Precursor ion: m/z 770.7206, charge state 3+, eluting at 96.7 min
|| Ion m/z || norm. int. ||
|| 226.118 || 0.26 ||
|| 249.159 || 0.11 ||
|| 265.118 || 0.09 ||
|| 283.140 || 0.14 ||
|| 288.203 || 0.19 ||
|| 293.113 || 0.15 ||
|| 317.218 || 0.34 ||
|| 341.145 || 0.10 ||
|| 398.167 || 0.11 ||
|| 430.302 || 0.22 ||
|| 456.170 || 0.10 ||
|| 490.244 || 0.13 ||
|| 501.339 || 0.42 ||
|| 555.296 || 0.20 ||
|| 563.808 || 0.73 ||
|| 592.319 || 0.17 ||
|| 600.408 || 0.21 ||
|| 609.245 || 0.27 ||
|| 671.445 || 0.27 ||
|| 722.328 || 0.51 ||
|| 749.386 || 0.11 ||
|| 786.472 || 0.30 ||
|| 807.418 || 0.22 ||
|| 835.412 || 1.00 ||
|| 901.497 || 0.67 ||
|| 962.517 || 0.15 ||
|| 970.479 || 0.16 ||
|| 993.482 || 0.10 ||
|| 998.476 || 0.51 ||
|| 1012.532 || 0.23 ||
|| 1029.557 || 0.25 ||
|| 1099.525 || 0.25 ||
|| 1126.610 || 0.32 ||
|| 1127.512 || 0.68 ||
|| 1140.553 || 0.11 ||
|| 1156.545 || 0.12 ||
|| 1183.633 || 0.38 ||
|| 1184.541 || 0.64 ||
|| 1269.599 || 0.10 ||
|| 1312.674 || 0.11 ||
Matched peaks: 317.218 -> y3, 430.302 -> y4, 501.339 -> y5, 600.408 -> y6, 671.445 -> y7, 786.472 -> y8, 901.497 -> y9, 1029.557 -> y10, 1126.610 -> y11, 563.808 -> y11^2, 1183.633 -> y12, 592.319 -> y12^2, 1312.674 -> y13, 609.245 -> b4, 722.328 -> b5, 835.412 -> b6, 998.476 -> b7, 1127.512 -> b8, 1184.541 -> b9, 1012.532 -> y10-NH3, 555.296 -> y11-NH3^2, 807.418 -> a6, 970.479 -> a7, 1099.525 -> a8, 1156.545 -> a9, 226.118 -> internal PQ, 265.118 -> internal YE-CO, 283.140 -> internal GPQ, 293.113 -> internal YE, 341.145 -> internal PQD, 398.167 -> internal GPQD, 456.170 -> internal PQDD
Sequence: YRC(cam)ELLYEGPQDDAVALGIK (99%)
Explained intensity: 91%; Backbone bonds with an ion: 14 of 19; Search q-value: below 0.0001; Taxon: Nematostella vectensis; Observed mass: 2309.140 Da; Residues the ladder does not order: Y1-E4, G18-K20

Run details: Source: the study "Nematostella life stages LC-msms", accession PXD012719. Organism(s): Nematostella vectensis. Cleavage enzyme: trypsin. Instrument = Q Exactive; fragmentation = HCD.